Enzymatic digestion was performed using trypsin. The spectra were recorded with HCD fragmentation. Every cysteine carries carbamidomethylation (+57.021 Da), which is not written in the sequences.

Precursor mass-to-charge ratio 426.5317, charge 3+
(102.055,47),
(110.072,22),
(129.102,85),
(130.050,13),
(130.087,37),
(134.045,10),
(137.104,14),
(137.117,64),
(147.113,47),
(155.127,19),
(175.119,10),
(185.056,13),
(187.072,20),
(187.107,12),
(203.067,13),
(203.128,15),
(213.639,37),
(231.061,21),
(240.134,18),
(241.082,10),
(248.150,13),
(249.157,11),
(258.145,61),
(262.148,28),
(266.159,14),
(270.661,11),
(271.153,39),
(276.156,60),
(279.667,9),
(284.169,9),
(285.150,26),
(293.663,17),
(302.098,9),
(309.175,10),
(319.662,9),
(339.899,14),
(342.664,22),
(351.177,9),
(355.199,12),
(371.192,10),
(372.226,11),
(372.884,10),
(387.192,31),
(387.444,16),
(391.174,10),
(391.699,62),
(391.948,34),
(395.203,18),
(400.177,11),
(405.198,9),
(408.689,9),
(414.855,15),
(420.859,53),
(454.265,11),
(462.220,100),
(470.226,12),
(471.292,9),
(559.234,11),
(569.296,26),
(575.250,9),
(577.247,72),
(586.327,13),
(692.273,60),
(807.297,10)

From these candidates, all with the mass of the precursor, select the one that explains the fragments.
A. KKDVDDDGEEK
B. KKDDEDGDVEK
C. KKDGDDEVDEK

A fits best. b and y ion matches: 14 for A, 5 for B and 5 for C.

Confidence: fairly confident, 90%
Assignments:
m/z 102.055: imm. E
m/z 129.102: b2++
m/z 130.087: y1-NH3
m/z 147.113: y1
m/z 187.072: internal GE
m/z 203.067: internal DD-CO
m/z 231.061: internal DD
m/z 258.145: y2-H2O
m/z 276.156: y2
m/z 285.150: b5-NH3++
m/z 293.663: b5++
m/z 302.098: internal DGE
m/z 342.664: b6-NH3++
m/z 351.177: b6++
m/z 355.199: b3-NH3
m/z 372.226: b3
m/z 387.192: y3-H2O
m/z 400.177: b7-NH3++
m/z 405.198: y3
m/z 408.689: b7++
m/z 420.859: p-NH3+++
m/z 454.265: b4-NH3
m/z 462.220: y4
m/z 471.292: b4
m/z 559.234: y5-H2O
m/z 569.296: b5-NH3
m/z 575.250: y10++
m/z 577.247: y5
m/z 692.273: y6
m/z 807.297: y7